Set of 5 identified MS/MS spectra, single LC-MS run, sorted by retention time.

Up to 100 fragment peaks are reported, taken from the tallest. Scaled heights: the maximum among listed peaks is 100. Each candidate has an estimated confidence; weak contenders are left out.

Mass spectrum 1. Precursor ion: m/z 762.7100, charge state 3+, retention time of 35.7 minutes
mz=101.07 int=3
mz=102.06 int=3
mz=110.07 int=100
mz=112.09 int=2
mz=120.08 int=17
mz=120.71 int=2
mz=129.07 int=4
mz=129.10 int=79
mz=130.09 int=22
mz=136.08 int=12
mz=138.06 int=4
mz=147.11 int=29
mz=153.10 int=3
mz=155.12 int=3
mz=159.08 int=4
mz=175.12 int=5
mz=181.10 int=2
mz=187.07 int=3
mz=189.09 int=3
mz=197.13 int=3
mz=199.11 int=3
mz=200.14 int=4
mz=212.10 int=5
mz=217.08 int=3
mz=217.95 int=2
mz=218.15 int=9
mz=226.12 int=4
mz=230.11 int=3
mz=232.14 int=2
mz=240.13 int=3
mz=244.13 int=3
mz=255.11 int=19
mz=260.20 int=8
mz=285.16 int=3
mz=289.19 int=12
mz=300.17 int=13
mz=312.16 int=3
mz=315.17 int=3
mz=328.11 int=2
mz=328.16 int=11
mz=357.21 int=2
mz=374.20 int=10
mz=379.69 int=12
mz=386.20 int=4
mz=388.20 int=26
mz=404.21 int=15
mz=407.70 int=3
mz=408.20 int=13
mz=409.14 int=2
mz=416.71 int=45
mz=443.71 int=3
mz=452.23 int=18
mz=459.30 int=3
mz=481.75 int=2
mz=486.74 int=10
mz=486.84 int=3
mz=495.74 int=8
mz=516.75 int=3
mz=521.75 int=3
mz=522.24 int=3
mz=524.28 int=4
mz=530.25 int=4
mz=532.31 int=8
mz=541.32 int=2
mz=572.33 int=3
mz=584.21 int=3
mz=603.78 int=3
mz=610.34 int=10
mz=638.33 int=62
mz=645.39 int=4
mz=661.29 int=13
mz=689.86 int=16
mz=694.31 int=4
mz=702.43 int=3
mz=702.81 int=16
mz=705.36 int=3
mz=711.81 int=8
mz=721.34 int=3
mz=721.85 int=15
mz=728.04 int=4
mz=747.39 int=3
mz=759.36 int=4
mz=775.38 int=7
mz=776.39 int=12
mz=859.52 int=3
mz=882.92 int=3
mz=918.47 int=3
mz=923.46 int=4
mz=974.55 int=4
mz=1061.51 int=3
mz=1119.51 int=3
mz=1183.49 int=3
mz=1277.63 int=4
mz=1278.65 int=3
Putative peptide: [+42.0106]-M[+15.9949]PFPVNHGASSEDTLLKDAAK [0.90]
Molecular formula: C99H156N26O34S; Monoisotopic mass: 2285.0998 Da; Precursor error: +3.7 ppm
Ion assignments: y1 (147.11); y2 (218.15); y3 (289.19); y4 (404.21); y5 (532.31); y6 (645.39); y8 (859.52); y9 (974.55); y1-H2O (129.10); y1-NH3 (130.09); y2-H2O (200.14); y4-H2O (386.20); y18-NH3^2 (918.47); b20-H2O^2 (1061.51); internal KDA (315.17); internal LKD (357.21); E immonium (102.06); H immonium (110.07); F immonium (120.08)

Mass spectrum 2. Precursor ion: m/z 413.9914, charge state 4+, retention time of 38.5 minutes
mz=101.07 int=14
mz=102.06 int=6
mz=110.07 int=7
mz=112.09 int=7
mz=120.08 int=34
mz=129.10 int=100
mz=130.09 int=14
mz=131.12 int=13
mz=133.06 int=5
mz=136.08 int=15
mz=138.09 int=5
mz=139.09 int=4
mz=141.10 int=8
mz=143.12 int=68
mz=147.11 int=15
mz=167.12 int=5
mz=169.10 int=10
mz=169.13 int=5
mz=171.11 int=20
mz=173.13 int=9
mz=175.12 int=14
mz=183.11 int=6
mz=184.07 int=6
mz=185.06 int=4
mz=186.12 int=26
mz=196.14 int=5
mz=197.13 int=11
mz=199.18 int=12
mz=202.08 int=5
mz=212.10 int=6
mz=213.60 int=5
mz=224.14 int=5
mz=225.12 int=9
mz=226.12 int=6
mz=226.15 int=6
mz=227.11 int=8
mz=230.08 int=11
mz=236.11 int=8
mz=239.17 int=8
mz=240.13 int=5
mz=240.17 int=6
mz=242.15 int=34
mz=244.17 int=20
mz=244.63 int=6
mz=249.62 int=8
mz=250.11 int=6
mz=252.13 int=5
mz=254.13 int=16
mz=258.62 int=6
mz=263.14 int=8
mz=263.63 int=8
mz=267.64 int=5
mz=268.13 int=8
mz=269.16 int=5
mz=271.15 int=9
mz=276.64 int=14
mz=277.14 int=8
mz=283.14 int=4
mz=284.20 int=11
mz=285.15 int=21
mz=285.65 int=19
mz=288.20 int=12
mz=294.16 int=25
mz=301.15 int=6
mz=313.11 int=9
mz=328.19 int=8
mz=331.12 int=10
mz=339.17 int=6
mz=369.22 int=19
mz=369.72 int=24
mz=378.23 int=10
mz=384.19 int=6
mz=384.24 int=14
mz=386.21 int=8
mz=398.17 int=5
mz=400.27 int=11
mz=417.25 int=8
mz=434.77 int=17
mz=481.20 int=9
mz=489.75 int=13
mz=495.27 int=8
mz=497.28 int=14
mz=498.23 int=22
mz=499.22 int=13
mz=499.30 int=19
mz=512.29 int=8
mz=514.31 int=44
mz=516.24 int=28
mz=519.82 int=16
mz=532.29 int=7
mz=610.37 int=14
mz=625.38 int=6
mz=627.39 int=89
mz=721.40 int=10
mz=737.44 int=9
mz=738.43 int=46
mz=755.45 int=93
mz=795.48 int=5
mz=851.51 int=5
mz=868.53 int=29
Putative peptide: GKN[+0.9840]NTVGLIQLNRPK [0.90] / GKNN[+0.9840]TVGLIQLNRPK [0.10]
These differ only in where the modification sits.
Molecular formula: C71H125N23O22; Monoisotopic mass: 1651.9370 Da; Precursor error: -0.3 ppm
Ion assignments, assuming the first: y1 (147.11); y2 (244.17); y3 (400.27); y4 (514.31); y5 (627.39); y6 (755.45); y6^2 (378.23); y7 (868.53); y7^2 (434.77); y9^2 (519.82); b2 (186.12); b3 (301.15); b5 (516.24); b5^2 (258.62); y1-H2O (129.10); y1-NH3 (130.09); y2-H2O (226.15); y4-NH3 (497.28); y5-NH3 (610.37); y6-NH3 (738.43); y6-NH3^2 (369.72); y7-NH3 (851.51); b2-NH3 (169.10); b3-H2O (283.14); b4-NH3 (398.17); b5-H2O (498.23); b5-NH3 (499.22); b5-H2O^2 (249.62); b5-NH3^2 (250.11); internal GL-CO (143.12); internal GL (171.11); internal N[+0.9840]N-CO (202.08); internal N[+0.9840]N (230.08); internal IQ (242.15); internal NR (271.15); internal GLI (284.20); internal N[+0.9840]NT-H2O (313.11); internal N[+0.9840]NT (331.12); internal LNR (384.24); internal QLNR (512.29); Q immonium (101.07); R-NH3 immonium (112.09)

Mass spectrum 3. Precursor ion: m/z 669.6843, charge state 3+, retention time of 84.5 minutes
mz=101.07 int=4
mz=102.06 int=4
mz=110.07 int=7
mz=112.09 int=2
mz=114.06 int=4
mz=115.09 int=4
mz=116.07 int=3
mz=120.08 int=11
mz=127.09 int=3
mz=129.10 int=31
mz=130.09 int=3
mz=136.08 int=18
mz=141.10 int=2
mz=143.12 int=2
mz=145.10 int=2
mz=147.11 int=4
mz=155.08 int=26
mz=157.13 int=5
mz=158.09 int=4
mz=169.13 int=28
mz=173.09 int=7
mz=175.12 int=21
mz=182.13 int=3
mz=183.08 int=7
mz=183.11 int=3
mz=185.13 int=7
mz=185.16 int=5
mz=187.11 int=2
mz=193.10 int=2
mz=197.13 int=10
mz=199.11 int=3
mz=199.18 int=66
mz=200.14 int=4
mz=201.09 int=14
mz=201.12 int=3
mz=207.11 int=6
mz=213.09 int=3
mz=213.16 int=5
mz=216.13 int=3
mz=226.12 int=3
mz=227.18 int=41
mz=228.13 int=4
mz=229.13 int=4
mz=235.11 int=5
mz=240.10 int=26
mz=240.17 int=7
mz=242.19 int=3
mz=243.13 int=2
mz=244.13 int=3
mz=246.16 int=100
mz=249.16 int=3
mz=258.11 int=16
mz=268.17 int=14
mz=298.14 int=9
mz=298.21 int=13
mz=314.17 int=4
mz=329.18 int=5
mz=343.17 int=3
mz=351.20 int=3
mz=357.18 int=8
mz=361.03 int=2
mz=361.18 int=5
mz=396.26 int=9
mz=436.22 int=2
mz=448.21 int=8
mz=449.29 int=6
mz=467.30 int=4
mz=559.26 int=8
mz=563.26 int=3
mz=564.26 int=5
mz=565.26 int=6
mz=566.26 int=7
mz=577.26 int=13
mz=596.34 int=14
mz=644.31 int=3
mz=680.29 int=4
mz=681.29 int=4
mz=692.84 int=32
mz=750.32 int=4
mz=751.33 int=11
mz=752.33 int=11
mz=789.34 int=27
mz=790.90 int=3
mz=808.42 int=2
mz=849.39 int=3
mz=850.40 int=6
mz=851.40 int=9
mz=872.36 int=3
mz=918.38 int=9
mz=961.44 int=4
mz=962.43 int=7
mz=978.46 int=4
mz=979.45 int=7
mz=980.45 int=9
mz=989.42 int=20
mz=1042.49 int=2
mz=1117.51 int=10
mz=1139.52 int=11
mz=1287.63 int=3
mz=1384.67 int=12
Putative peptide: LLAEPVPGIKAEPDESN[+0.9840]AR [0.99]
Molecular formula: C87H143N23O31; Monoisotopic mass: 2006.0320 Da; Precursor error: -0.5 ppm
Ion assignments: y1 (175.12); y2 (246.16); y3 (361.18); y4 (448.21); y5 (577.26); y7 (789.34); y8 (918.38); y9 (989.42); y10 (1117.51); y10^2 (559.26); y12^2 (644.31); y13 (1384.67); y13^2 (692.84); y15^2 (790.90); b2 (227.18); b3 (298.21); y1-NH3 (158.09); y3-H2O (343.17); a2 (199.18); internal PG-CO (127.09); internal PG (155.08); internal LA-CO (157.13); internal PV-CO (169.13); internal AE-CO (173.09); internal AE-H2O (183.08); internal LA (185.13); internal PV (197.13); internal KA (200.14); internal AE (201.09); internal PD (213.09); internal IK (242.19); internal PGI (268.17); internal AEP (298.14); internal LAE (314.17); internal KAE (329.18); internal PVPG (351.20); internal PGIK (396.26); internal PGIKA (467.30); internal PGIKAE (596.34); E immonium (102.06); R-NH3 immonium (112.09)

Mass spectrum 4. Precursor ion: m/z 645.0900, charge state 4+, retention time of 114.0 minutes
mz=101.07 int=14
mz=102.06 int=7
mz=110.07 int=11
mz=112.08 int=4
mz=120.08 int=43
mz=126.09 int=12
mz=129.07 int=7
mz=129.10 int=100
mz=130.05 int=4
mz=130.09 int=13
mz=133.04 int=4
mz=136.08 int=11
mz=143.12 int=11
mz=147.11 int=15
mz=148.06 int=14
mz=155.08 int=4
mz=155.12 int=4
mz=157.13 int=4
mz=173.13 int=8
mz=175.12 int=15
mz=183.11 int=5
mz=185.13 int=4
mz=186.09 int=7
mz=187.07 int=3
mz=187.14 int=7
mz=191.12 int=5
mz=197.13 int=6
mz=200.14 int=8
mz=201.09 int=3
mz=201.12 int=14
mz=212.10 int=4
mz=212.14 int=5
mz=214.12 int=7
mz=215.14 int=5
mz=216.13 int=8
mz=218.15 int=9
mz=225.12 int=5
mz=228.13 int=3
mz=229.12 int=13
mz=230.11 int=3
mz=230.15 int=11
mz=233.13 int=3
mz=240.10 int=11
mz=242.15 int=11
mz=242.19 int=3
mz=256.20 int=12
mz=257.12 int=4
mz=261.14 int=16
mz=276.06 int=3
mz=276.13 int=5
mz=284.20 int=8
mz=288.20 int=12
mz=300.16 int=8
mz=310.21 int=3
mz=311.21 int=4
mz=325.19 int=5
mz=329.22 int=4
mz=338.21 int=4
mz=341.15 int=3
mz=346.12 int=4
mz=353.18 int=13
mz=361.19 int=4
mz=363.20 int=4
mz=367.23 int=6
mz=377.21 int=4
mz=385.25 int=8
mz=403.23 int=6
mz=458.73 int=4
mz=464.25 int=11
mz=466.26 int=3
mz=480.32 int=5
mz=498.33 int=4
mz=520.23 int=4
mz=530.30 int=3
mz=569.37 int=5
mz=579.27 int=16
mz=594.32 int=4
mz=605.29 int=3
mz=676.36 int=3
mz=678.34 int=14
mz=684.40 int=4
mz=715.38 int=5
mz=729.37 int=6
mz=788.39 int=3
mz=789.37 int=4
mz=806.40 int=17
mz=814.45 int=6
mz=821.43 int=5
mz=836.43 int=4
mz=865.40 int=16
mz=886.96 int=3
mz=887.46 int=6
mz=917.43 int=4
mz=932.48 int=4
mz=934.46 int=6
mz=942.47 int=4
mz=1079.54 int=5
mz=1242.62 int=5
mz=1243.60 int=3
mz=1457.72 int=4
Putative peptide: TKVEAFQTTISKYFSERGDAVAK isolated at M+1 [0.90]
Molecular formula: C115H182N30O37; Monoisotopic mass: 2575.3282 Da
Ion assignments: y1 (147.11); y2 (218.15); y9 (932.48); y10 (1079.54); y11 (1242.62); y13 (1457.72); y13^2 (729.37); y15^2 (836.43); y16^2 (886.96); b2 (230.15); b3 (329.22); b6 (676.36); y1-H2O (129.10); y1-NH3 (130.09); y2-H2O (200.14); y2-NH3 (201.12); y17-NH3^2 (942.47); b2-H2O (212.14); b3-H2O (311.21); b8-H2O (887.46); internal AVA (242.15); internal VEA (300.16); Q immonium (101.07); E immonium (102.06); F immonium (120.08); Y immonium (136.08)

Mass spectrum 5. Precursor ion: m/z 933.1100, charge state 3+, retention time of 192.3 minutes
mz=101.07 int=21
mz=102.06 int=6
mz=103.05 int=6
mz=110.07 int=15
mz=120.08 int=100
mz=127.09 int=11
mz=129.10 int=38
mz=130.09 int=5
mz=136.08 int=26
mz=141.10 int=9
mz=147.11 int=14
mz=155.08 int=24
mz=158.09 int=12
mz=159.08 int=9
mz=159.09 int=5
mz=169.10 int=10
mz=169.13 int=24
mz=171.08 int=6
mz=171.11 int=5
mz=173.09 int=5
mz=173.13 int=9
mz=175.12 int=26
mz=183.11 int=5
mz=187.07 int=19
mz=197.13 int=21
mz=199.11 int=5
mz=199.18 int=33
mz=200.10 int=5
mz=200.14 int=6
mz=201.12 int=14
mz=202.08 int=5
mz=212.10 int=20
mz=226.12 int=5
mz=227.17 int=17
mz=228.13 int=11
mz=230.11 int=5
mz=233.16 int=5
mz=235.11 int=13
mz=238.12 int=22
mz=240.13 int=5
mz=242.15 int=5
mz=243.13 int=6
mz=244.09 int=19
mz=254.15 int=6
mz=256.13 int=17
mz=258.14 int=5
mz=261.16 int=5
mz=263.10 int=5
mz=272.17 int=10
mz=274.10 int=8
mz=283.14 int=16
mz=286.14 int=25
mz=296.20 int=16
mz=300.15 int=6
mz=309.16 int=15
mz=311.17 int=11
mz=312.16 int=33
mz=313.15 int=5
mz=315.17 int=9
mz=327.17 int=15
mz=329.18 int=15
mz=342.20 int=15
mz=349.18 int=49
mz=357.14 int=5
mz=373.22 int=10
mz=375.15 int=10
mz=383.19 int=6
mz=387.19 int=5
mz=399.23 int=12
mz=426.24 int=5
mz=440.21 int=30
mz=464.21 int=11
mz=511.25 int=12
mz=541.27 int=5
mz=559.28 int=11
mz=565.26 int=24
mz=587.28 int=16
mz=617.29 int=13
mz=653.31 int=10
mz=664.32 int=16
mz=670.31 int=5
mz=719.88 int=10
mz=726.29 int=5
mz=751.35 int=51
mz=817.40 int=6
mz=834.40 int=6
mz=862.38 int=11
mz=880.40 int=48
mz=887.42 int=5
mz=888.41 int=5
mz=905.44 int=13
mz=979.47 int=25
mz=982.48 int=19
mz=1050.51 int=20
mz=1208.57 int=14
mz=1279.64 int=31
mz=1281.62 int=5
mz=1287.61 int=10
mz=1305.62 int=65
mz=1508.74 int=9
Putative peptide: TSGELFAQAPVDQ[+0.9840]FPGTAVESVTDSSR [0.90] / TSGELFAQAPVDQFPGTAVESVTDSSR isolated at M+1 [0.05]
The extra dalton could be deamidation or an isotope peak.
Molecular formula: C120H185N31O46; Monoisotopic mass: 2796.3090 Da; Precursor error: -0.3 ppm
Ion assignments, assuming the first: y1 (175.12); y3 (349.18); y4 (464.21); y5 (565.26); y6 (664.32); y7 (751.35); y8 (880.40); y9 (979.47); y10 (1050.51); y12 (1208.57); y13 (1305.62); y13^2 (653.31); y19^2 (982.48); b4 (375.15); b8 (834.40); b9 (905.44); y1-NH3 (158.09); y8-H2O (862.38); y13-H2O (1287.61); b2-H2O (171.08); b4-H2O (357.14); b6-H2O (617.29); b9-H2O (887.42); b9-NH3 (888.41); internal GTA-H2O (212.10); internal GTA (230.11); internal PGT-H2O (238.12); internal PGT (256.13); internal GEL (300.15); internal PVD (312.16); internal PGTA (327.17); internal GTAV (329.18); internal APVD (383.19); internal SGEL (387.19); internal PGTAV (426.24); Q immonium (101.07); E immonium (102.06); F immonium (120.08)

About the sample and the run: Sample species: Homo sapiens. Cells stimulated with interleukin 1-beta, fractionated into cytoplasmic fraction; proteins digested for bottom-up data-dependent LC-MS/MS on a Q Exactive Orbitrap; MaxQuant label-free quantification. Sample details: strain: HUVEC (primary human umbilical vein endothelial cells); material: endothelial cells; treatment: interleukin 1-beta; extract: cytoplasmic fraction; method: Q Exactive, data-dependent acquisition, label-free. Peptides were produced with trypsin as the protease. Peptides were fragmented with HCD.